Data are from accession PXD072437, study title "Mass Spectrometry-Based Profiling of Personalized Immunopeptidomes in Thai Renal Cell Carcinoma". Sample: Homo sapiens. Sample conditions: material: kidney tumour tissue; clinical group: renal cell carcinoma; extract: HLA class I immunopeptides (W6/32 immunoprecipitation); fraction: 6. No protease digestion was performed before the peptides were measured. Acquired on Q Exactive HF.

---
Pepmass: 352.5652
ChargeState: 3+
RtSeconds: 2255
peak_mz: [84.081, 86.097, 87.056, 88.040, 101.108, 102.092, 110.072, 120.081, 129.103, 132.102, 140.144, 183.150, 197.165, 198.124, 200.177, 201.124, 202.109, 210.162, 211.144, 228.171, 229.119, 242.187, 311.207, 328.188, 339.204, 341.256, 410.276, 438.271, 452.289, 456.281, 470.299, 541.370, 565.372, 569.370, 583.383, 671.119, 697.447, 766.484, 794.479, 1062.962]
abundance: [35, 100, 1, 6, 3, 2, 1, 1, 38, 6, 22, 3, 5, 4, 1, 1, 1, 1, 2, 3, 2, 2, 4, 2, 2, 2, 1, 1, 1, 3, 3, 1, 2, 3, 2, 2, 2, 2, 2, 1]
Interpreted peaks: 132.102 y1, 228.171 b2, 341.256 b3, 456.281 b4, 569.370 b5, 229.119 y2-17, 470.299 y4-17, 583.383 y5-17, 210.162 b2-18, 211.144 b2-17, 438.271 b4-18, 101.108 a1, 200.177 a2, 541.370 a5, 242.187 int(LK), 328.188 int(VLD), 84.081 Imm-K-17, 86.097 Imm-L/I, 87.056 Imm-N, 88.040 Imm-D
What it could be:
1. KVLDLKINL (99%)
Formula: C49H90N12O13
Calculated mass: 1054.6750 Da
Matched intensity: 65%
Bonds covered: 5 of 8
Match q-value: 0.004
Protein match: Intermembrane lipid transfer protein VPS13A (VPS13A, Q96RL7)
Residues: 643-651
Order taken from the database: K1-V2, K6-N8